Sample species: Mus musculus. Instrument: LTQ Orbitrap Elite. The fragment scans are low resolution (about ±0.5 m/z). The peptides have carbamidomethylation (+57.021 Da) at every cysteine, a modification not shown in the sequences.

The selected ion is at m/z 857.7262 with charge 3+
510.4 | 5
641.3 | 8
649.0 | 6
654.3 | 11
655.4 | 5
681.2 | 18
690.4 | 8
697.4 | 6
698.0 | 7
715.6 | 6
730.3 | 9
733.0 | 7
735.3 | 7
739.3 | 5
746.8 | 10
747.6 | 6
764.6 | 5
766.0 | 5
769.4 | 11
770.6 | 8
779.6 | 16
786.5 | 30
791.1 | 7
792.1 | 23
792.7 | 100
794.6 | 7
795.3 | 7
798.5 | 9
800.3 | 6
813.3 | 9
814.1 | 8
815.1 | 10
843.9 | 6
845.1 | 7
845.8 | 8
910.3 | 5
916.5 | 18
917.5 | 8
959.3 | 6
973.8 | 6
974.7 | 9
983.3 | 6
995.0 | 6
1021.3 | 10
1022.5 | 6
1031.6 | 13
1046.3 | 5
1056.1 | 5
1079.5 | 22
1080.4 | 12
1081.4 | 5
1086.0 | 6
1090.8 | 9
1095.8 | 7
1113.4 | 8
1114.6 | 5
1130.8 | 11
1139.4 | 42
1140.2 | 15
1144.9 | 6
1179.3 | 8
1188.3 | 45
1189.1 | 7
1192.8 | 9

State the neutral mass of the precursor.
2570.157 Da, i.e. (m/z − 1.00728) × 3.

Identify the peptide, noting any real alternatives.
VPPTDS(ph)RPNS(ph)PALYFDASLVHK
Assignment confidence: 90%
Next best: VPPT(ph)DSRPNS(ph)PALYFDASLVHK - 5%
These differ only in where the modification sits.

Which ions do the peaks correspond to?
641.3 → b12-H3PO4++
654.3 → y6
655.4 → y6 iso1
681.2 → b12-H2O++ or y12++
690.4 → b12++
735.3 → b7-H3PO4
746.8 → b13++
769.4 → y7
779.6 → b14-H3PO4++
792.7 → y20+++
910.3 → b16-H3PO4++
916.5 → y8
917.5 → y8 iso1
959.3 → b16++
995.0 → b17++
1031.6 → y17++
1079.5 → y9
1080.4 → y9 iso1
1113.4 → b10-H3PO4
1114.6 → b10-H3PO4 iso1
1139.4 → y19++
1188.3 → y20++

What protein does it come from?
TSC22 domain family protein 4 (Tsc22d4, Q9EQN3), residues 249 to 270.